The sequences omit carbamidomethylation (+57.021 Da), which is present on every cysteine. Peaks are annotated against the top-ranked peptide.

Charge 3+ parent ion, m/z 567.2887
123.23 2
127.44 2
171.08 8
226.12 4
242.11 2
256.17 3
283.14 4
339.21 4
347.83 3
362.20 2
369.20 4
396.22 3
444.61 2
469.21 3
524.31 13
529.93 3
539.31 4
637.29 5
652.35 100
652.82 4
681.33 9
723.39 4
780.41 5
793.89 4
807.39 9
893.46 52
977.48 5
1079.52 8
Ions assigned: 369.20 y3, 539.31 y5, 652.35 y6, 723.39 y7, 362.20 y7²⁺, 780.41 y8, 893.46 y9, 1079.52 y11, 652.82 y13²⁺, 681.33 y14²⁺, 793.89 y17²⁺, 339.21 b4, 396.22 b5, 807.39 b9, 977.48 b11, 171.08 P(+15.99)G internal, 226.12 PQ internal, 242.11 P(+15.99)GA internal, 283.14 GPQ internal
Likeliest peptide: IGPAGPQGEP(+15.99)GAP(+15.99)GIHGR
Posterior probability: 90%
Competing matches: none close
Modified residues: oxidation on P10 and oxidation on P13; Chemical formula: C72H114N24O24; Monoisotopic mass: 1698.8438 Da; Explained intensity: 87%; Species: Trichoplusia ni; Stretches of unproven order: G2-A4, P6-Q7, G8-E9, G14-I15, H16-R18

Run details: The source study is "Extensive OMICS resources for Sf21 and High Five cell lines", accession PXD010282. Species in the dataset: Spodoptera frugiperda and Trichoplusia ni. Cleaved with trypsin. Multiply charged fragments may be listed at their singly charged m/z, since the data were charge-deconvoluted.